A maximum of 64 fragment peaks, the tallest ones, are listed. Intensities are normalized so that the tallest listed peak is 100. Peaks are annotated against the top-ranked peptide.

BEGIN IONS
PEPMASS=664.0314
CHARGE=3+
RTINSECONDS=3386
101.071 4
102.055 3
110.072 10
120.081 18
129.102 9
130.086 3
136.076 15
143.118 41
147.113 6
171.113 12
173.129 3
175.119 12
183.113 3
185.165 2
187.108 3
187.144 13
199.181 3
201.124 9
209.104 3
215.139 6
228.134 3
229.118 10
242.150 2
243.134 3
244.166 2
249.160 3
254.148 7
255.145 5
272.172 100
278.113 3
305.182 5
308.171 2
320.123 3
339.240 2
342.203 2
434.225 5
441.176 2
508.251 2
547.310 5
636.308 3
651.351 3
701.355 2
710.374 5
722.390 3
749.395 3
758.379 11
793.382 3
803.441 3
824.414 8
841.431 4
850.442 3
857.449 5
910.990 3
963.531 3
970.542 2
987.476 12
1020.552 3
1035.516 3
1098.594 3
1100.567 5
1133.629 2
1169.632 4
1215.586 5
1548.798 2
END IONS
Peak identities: 175.119 (y1 +R); 272.172 (y2 +P); 701.355 (y6); 758.379 (y7 +G); 857.449 (y8 +V); 970.542 (y9 +L); 1098.594 (y10 +Q); 1169.632 (y11 +A); 171.113 (b2 +GI); 1020.552 (b10); 1133.629 (b11 +L); 255.145 (y2-NH3); 254.148 (b3-H2O); 803.441 (b8-H2O); 143.118 (a2); 244.166 (a3); 187.144 (int. IT-CO); 201.124 (int. LD-CO); 209.104 (int. HA); 215.139 (int. IT); 228.134 (int. NL); 229.118 (int. LD); 242.150 (int. QL); 243.134 (int. LE); 308.171 (int. GLH); 101.071 (imm Q); 102.055 (imm E); 110.072 (imm H)
Likeliest peptide: GITLEGLHAQLVGSNLDPR (prob. 99%)
PTMs: none
Formula: C86H144N26O28
Matched intensity: 63%
Precursor neutral mass: 1989.072 Da
Order not shown by the fragments: G1-I2, T3-H8, S14-D17

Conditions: Sampled organism(s): Drosophila melanogaster. Conditions of this sample: strain: w1118; material: ovary; genotype: wild type (control); time: 3-5 days old; treatment: Nxf3 immunoprecipitation; extract: anti-Nxf3 immunoprecipitate, on-bead trypsin digest. The proteins had been digested by trypsin. The fragmentation method was HCD, and the measurements were made on Q Exactive HF.